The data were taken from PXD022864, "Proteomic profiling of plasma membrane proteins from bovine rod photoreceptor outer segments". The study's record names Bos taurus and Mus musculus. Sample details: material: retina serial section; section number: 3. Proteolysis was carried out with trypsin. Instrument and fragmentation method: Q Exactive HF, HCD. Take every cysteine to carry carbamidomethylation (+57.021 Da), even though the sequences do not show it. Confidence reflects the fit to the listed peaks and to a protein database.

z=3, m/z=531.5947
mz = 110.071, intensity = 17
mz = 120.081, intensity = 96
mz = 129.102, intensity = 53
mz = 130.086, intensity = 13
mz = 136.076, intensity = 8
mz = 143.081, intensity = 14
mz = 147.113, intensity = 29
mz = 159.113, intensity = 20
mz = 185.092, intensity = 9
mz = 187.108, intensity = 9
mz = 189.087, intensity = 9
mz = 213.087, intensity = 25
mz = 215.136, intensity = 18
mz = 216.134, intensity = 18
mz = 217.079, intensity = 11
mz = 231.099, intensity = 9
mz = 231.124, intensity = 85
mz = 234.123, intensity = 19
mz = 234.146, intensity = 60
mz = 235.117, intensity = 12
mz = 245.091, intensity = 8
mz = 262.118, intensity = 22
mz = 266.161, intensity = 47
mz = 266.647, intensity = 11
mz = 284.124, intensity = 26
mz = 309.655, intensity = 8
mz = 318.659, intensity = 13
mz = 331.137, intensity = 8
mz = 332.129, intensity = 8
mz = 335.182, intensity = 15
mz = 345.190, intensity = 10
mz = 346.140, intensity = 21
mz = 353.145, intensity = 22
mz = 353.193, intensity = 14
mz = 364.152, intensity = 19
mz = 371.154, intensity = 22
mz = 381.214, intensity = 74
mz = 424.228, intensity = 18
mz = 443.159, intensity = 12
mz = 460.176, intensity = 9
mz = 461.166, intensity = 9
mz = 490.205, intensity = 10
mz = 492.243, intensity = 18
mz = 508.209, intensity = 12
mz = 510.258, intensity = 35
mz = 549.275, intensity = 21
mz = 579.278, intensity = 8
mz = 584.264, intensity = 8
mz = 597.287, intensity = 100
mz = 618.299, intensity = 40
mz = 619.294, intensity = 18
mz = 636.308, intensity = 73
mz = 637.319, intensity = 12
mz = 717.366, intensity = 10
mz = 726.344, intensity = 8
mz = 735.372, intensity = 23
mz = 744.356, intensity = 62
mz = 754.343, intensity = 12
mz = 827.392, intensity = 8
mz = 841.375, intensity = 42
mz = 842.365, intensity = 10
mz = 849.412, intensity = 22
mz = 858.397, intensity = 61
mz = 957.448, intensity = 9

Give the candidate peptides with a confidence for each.
KHPDASVNFSEFSK
Certainty: 0.99

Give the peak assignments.
147.113 -> y1; 234.146 -> y2; 381.214 -> y3; 510.258 -> y4; 597.287 -> y5; 744.356 -> y6; 858.397 -> y7; 266.161 -> b2; 549.275 -> b5; 636.308 -> b6; 318.659 -> b6++; 735.372 -> b7; 849.412 -> b8; 129.102 -> y1-H2O; 130.086 -> y1-NH3; 216.134 -> y2-H2O; 492.243 -> y4-H2O; 579.278 -> y5-H2O; 726.344 -> y6-H2O; 841.375 -> y7-NH3; 618.299 -> b6-H2O; 309.655 -> b6-H2O++; 717.366 -> b7-H2O; 159.113 -> internal SV-CO; 185.092 -> internal PD-CO; 187.108 -> internal SV; 213.087 -> internal PD; 234.123 -> internal NF-CO; 235.117 -> internal HP; 262.118 -> internal NF; 284.124 -> internal PDA; 346.140 -> internal FSE-H2O; 364.152 -> internal FSE; 371.154 -> internal PDAS; 584.264 -> internal PDASVN; 110.071 -> Imm-H; 120.081 -> Imm-F